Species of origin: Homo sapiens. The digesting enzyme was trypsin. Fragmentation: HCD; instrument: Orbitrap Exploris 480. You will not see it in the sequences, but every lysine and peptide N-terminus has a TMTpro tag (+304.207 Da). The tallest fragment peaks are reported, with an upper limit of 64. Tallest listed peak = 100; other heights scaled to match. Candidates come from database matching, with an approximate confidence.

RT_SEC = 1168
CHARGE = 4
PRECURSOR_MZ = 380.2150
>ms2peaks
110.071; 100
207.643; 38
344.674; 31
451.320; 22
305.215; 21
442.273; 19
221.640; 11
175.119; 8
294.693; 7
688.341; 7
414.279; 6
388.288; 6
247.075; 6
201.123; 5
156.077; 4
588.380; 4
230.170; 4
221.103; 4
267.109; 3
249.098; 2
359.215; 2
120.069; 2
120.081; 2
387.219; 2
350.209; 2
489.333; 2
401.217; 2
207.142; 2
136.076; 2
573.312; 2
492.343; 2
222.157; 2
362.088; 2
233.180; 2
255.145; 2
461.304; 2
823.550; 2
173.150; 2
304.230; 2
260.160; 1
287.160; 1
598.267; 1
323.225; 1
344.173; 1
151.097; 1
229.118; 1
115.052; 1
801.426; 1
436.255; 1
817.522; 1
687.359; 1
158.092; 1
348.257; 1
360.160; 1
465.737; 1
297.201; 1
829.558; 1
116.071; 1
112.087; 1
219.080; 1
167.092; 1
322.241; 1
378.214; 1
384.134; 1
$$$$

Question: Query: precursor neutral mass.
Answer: Multiplying (m/z − 1.00728) by 4 gives a neutral mass of 1516.831 Da.

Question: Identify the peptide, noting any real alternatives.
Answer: HMDLEHK (almost certain)

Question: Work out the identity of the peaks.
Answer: {"110.071": "imm. H", "344.674": "b3(2+)", "451.320": "y1", "305.215": "whole tag", "442.273": "b1", "221.640": "b1(2+)", "294.693": "y2(2+)", "688.341": "b3", "414.279": "a1", "247.075": "internal-MD", "201.123": "internal-DL-CO", "588.380": "y2", "267.109": "internal-EH", "249.098": "internal-EH-H2O", "359.215": "y3(2+)", "350.209": "y3-H2O(2+)", "401.217": "b4(2+)", "573.312": "b2", "287.160": "b2(2+)", "229.118": "internal-DL", "801.426": "b4", "360.160": "internal-MDL", "465.737": "b5(2+)", "219.080": "internal-MD-CO"}

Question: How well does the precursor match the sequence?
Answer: That is an error of -0.5 ppm, since the calculated m/z is 380.2152.

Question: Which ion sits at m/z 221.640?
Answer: Ion: b1(2+). m/z: 221.640. Corresponds to the first residue (H), charge 2+.